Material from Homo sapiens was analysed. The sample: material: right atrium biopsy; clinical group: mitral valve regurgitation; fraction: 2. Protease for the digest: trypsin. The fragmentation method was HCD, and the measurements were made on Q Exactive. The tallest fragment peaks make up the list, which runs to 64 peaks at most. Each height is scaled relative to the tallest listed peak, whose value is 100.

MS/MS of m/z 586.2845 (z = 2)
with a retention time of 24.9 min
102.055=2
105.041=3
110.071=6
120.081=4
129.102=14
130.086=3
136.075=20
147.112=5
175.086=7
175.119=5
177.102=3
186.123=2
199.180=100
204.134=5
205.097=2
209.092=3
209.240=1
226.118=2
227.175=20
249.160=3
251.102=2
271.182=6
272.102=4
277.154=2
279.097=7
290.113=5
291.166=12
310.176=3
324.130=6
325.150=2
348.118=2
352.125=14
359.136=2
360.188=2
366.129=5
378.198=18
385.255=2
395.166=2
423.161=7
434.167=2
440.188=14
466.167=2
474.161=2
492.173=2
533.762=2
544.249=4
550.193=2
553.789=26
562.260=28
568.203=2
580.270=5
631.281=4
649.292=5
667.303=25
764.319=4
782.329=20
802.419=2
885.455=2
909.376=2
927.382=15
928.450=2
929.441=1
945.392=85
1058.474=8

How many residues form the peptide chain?
It has 10 residues.

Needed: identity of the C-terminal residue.
It is lysine (K).

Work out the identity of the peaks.
y1-18 at 129.102, y1-17 at 130.086, Y immonium at 136.075, y1 at 147.112, y2-18 at 186.123, a2 at 199.180, y2 at 204.134, b2 at 227.175, internal IY-28 at 249.160, internal YD-28 at 251.102, internal SW[Oxidation]-18 at 272.102, internal IY at 277.154, internal YD at 279.097, internal SW[Oxidation] at 290.113, y3 at 291.166, y6-18^2+ at 325.150, internal YDS-18 at 348.118, y4-18 at 360.188, internal YDS at 366.129, y4 at 378.198, internal W[Oxidation]SSG at 434.167, internal DSW[Oxidation]S at 492.173, y5-18 at 562.260, internal YDSW[Oxidation] at 568.203, y5 at 580.270, y6-18 at 649.292, y6 at 667.303, y7-18 at 764.319, y7 at 782.329, y8-18 at 927.382, y8 at 945.392, y9 at 1058.474

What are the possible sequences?
LIYDSW[Oxidation]SSGK
Probability: 0.90

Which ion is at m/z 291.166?
The peak at m/z 291.166 is y3: the last 3 residues (SGK), charge 1+.